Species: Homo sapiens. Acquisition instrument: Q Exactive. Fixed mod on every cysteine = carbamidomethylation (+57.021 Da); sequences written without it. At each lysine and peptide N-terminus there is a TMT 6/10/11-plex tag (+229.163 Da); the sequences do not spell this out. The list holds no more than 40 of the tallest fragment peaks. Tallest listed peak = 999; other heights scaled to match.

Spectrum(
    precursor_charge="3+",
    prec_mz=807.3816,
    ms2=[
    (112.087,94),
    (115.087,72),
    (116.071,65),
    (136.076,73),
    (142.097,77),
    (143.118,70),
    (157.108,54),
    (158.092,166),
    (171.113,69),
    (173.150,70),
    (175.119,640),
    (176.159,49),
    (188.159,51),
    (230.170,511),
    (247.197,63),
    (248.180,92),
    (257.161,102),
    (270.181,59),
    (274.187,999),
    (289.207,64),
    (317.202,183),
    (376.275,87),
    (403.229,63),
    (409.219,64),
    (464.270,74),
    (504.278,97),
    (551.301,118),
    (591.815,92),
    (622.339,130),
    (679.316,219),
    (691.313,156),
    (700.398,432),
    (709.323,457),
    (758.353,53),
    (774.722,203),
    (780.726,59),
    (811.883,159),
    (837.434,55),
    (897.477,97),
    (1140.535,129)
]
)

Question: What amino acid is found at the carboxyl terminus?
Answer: R = arginine.

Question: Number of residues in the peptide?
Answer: A total of 20 residues.

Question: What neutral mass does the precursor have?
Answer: It comes to 2419.123 Da, via (m/z − 1.00728) × 3.

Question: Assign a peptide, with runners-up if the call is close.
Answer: SFSASQSTDREGAS[Phospho]PVTEVR
Confidence: almost certain, 99%

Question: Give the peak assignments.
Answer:
R-NH3 immonium 112.087
y1-H2O 157.108
y1-NH3 158.092
y1 175.119
tag ion 230.170
y2-NH3 257.161
y2 274.187
a1 289.207
b1 317.202
y3 403.229
b2 464.270
y4 504.278
b3 551.301
y11-H3PO4++ 591.815
b4 622.339
y6 700.398
prec-H3PO4+++ 774.722
b14-H3PO4++ 811.883
b6 837.434
y9-H3PO4 897.477
b9 1140.535

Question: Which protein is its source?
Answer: Zinc finger and BTB domain-containing protein 21 (ZBTB21, Q9ULJ3), residues 409 to 428.

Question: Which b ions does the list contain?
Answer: b1, b2, b3, b4, b6 and b9.

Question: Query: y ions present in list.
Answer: y1, y2, y3, y4 and y6.

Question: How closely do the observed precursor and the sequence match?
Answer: The mass error is +0.4 ppm, as the calculated m/z is 807.3813.